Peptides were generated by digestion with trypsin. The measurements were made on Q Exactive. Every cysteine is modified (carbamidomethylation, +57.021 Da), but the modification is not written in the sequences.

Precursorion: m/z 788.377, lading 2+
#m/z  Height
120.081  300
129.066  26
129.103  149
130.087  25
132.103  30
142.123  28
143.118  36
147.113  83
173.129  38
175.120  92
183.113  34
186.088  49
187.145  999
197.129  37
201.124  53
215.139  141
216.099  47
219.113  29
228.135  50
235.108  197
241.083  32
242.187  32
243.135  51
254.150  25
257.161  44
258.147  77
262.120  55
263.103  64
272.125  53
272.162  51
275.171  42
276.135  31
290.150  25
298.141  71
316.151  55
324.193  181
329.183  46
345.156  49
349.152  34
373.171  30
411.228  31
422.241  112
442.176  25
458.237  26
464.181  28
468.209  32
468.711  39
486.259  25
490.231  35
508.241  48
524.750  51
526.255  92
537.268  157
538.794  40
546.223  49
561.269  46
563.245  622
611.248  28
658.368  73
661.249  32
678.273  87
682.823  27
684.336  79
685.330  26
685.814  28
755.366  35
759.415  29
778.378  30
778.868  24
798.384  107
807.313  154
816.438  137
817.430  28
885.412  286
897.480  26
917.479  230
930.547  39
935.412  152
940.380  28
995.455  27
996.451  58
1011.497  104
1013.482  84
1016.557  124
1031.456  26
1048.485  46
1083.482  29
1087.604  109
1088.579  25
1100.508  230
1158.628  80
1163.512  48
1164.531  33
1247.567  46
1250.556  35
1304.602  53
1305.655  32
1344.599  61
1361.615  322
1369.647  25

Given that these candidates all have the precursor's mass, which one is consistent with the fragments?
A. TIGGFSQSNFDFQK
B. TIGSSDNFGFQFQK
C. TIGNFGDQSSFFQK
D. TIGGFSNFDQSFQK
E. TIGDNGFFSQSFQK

The answer is TIGGFSQSNFDFQK, option A. b and y ion matches: 16 for A, 7 for B, 7 for C, 11 for D and 7 for E.

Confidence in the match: confident
Ion assignments:
ion	m/z
a2+	187.145
y12+	1361.615
imm. F	120.081
y7+	885.412
y9+	1100.508
int(FS)	235.108
y4+	537.268
y1-H2O+	129.103
b2+	215.139
y3+	422.241
y6+	798.384
y8+	1013.482
y1+	147.113
y5+	684.336
y2-NH3+	258.147
int(FD)	263.103
y12-NH3+	1344.599
y8-NH3+	996.451
int(NF)	262.120
y11+	1304.602
b3+	272.162
int(IGG)	228.135
int(SQ)	216.099
y10+	1247.567
b4+	329.183
y2-H2O+	257.161
y2+	275.171
b2-H2O+	197.129
int(SNF)	349.152
int(FQ)	276.135
b8+	778.378
y9-NH3+	1083.482
int(SNFD)	464.181
y8-H2O+	995.455
b5-H2O+	458.237
b3-H2O+	254.150
y1-NH3+	130.087